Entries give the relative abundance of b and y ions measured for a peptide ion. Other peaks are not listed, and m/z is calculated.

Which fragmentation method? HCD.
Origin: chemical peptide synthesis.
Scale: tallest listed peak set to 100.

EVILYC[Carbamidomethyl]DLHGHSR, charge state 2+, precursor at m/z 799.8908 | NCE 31
1370.663	16 = y(11)
1337.631	2 = b(11)
1257.579	55 = y(10)
1200.572	2 = b(10)
1144.495	100 = y(9)
1143.550	4 = b(9)
1006.491	2 = b(8)
981.432	76 = y(8)
893.407	4 = b(7)
821.401	26 = y(7)
778.380	2 = b(6)
735.370	5 = y(12)^2
706.374	36 = y(6)
685.835	43 = y(11)^2
629.293	46 = y(10)^2
618.350	4 = b(5)
593.290	35 = y(5)
572.751	36 = y(9)^2
491.220	12 = y(8)^2
456.231	48 = y(4)
455.286	19 = b(4)
399.210	10 = y(3)
353.691	1 = y(6)^2
342.202	66 = b(3)
262.151	14 = y(2)
229.118	88 = b(2)
175.119	8 = y(1)

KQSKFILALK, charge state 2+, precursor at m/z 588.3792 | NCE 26
1047.656	46 = y(9)
1029.646	42 = b(9)
919.598	100 = y(8)
916.561	21 = b(8)
832.565	12 = y(7)
732.440	13 = b(6)
704.471	19 = y(6)
524.332	60 = y(9)^2
515.326	35 = b(9)^2
458.784	12 = b(8)^2
444.318	9 = y(4)
331.234	11 = y(3)
260.197	32 = y(2)

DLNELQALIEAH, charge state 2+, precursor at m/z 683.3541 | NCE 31
1137.590	26 = y(10)
1023.547	28 = y(9)
897.468	7 = b(8)
894.504	82 = y(8)
784.384	13 = b(7)
781.420	85 = y(7)
713.346	4 = b(6)
653.362	100 = y(6)
585.288	18 = b(5)
582.325	54 = y(5)
569.299	3 = y(10)^2
472.204	86 = b(4)
469.241	65 = y(4)
447.756	3 = y(8)^2
356.156	72 = y(3)
343.161	60 = b(3)
229.118	56 = b(2)
227.114	50 = y(2)
156.077	57 = y(1)

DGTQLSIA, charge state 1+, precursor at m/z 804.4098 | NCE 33
715.362	13 = b(7)
602.278	59 = b(6)
515.246	87 = b(5)
402.162	100 = b(4)
274.103	34 = b(3)

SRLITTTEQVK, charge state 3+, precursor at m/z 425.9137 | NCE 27
806.425	17 = y(7)
705.378	59 = y(6)
672.404	16 = b(6)
604.330	100 = y(5)
571.356	39 = b(5)
503.282	51 = y(4)
470.309	100 = b(4)
374.240	20 = y(3)
357.224	61 = b(3)
353.193	7 = y(6)^2
302.669	12 = y(5)^2
286.182	26 = b(5)^2
246.181	13 = y(2)
244.140	13 = b(2)
147.113	21 = y(1)

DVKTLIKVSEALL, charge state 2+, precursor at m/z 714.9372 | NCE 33
1297.773	6 = b(12)
1214.772	7 = y(11)
1184.688	34 = b(11)
1113.651	10 = b(10)
1086.677	32 = y(10)
985.629	24 = y(9)
984.609	11 = b(9)
897.577	24 = b(8)
872.545	28 = y(8)
798.508	13 = b(7)
759.461	40 = y(7)
670.413	82 = b(6)
657.424	10 = y(12)^2
649.390	28 = b(12)^2
607.890	50 = y(11)^2
592.848	45 = b(11)^2
557.329	64 = b(5)
532.298	4 = y(5)
492.808	6 = b(9)^2
449.292	4 = b(8)^2
444.245	75 = b(4)
399.758	2 = b(7)^2
343.198	28 = b(3)
316.223	8 = y(3)
245.186	100 = y(2)
215.103	40 = b(2)
132.102	52 = y(1)

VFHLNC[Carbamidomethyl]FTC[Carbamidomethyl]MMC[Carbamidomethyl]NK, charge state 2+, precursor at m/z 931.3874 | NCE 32
1615.631	7 = y(12)
1478.572	33 = y(11)
1441.588	10 = b(11)
1365.488	43 = y(10)
1310.548	9 = b(10)
1251.445	18 = y(9)
1179.507	11 = b(9)
1091.414	13 = y(8)
1019.477	3 = b(8)
944.346	20 = y(7)
918.429	5 = b(7)
881.853	7 = y(13)^2
843.298	20 = y(6)
808.319	43 = y(12)^2
771.361	9 = b(6)
683.267	12 = y(5)
611.330	13 = b(5)
552.227	25 = y(4)
497.287	13 = b(4)
421.186	27 = y(3)
384.203	100 = b(3)
261.156	20 = y(2)
247.144	3 = b(2)
147.113	9 = y(1)

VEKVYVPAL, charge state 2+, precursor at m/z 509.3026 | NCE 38
886.503	3 = b(8)
789.487	2 = y(7)
718.413	41 = b(6)
619.345	49 = b(5)
456.282	48 = b(4)
399.260	5 = y(4)
359.710	1 = b(6)^2
357.213	29 = b(3)
300.192	100 = y(3)
229.118	18 = b(2)
203.139	25 = y(2)
132.102	66 = y(1)

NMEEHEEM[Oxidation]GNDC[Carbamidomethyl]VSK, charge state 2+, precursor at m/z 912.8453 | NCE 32
1184.456	45 = y(10)
1055.413	34 = y(9)
899.320	33 = b(7)
790.304	21 = y(13)^2
770.277	40 = b(6)
725.782	24 = y(12)^2
661.261	47 = y(11)^2
641.235	41 = b(5)
523.681	21 = b(8)^2
493.244	34 = y(4)
375.133	32 = b(3)
333.213	26 = y(3)
246.091	43 = b(2)
234.145	100 = y(2)

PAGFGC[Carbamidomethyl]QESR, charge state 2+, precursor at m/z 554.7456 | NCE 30
1011.431	66 = y(9)
940.394	100 = y(8)
883.373	18 = y(7)
847.340	3 = b(8)
736.304	51 = y(6)
679.283	9 = y(5)
519.252	6 = y(4)
506.219	5 = y(9)^2
470.701	3 = y(8)^2
442.190	4 = y(7)^2
391.194	3 = y(3)
373.187	6 = b(4)
262.151	13 = y(2)
226.119	22 = b(3)
175.119	4 = y(1)
169.097	35 = b(2)

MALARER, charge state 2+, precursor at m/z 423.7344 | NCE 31
715.421	16 = y(6)
672.350	37 = b(6)
543.307	9 = b(5)
531.300	14 = y(4)
358.214	31 = y(6)^2
322.696	22 = y(5)^2
316.169	13 = b(3)
304.162	6 = y(2)
266.154	6 = y(4)^2
203.085	54 = b(2)
175.119	100 = y(1)

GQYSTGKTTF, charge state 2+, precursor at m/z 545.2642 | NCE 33
924.442	4 = b(9)
904.441	49 = y(8)
823.394	6 = b(8)
741.378	42 = y(7)
654.346	26 = y(6)
553.298	28 = y(5)
496.277	12 = y(4)
349.151	10 = b(3)
267.134	10 = y(2)
186.087	100 = b(2)
166.086	36 = y(1)

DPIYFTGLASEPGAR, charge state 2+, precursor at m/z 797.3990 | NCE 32
1381.711	6 = y(13)
1268.627	76 = y(12)
1105.564	100 = y(11)
958.495	82 = y(10)
907.456	3 = b(8)
857.448	70 = y(9)
800.426	18 = y(8)
794.372	3 = b(7)
739.886	2 = y(14)^2
737.350	6 = b(6)
687.342	45 = y(7)
636.303	13 = b(5)
616.305	26 = y(6)
529.273	8 = y(5)
489.234	32 = b(4)
400.230	59 = y(4)
326.171	79 = b(3)
303.178	2 = y(3)
213.087	37 = b(2)
175.119	16 = y(1)

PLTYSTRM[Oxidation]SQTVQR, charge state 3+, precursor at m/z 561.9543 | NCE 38
793.901	38 = y(13)^2
737.359	100 = y(12)^2
718.384	24 = y(6)
686.836	29 = y(11)^2
631.352	19 = y(5)
605.304	19 = y(10)^2
562.287	14 = b(5)
561.788	10 = y(9)^2
503.294	14 = y(4)
402.246	10 = y(3)
312.192	19 = b(3)
303.178	14 = y(2)
211.144	81 = b(2)
175.119	67 = y(1)